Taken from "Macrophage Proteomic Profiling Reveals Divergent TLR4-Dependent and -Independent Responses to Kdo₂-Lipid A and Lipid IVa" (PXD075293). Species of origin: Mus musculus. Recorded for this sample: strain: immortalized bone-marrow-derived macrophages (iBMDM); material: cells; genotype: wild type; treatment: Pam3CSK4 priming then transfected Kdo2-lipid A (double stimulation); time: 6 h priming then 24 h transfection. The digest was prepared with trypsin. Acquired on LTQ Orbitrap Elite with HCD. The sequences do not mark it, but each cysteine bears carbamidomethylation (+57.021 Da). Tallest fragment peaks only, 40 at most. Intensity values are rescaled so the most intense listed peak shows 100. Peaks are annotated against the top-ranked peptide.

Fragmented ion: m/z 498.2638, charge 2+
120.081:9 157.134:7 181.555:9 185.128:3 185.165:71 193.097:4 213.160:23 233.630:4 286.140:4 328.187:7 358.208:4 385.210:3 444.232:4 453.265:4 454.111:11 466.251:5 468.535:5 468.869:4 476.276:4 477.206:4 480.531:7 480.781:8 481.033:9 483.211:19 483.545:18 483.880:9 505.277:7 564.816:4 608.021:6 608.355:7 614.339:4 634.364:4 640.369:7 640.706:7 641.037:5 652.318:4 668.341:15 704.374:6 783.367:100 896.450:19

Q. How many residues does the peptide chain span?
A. The peptide has 9 residues.

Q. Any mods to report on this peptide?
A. No, none to report.

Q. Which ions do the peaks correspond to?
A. y4 = 358.208, y5 = 505.277, y6 = 668.341, y7 = 783.367, y8 = 896.450, b2 = 213.160, b3 = 328.187, a2 = 185.165, imm. F = 120.081

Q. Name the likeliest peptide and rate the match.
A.
1. VLDYFGGPK	almost certain, 99%

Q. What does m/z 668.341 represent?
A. That peak, m/z 668.341, is y6: the last 6 residues (YFGGPK), charge 1+.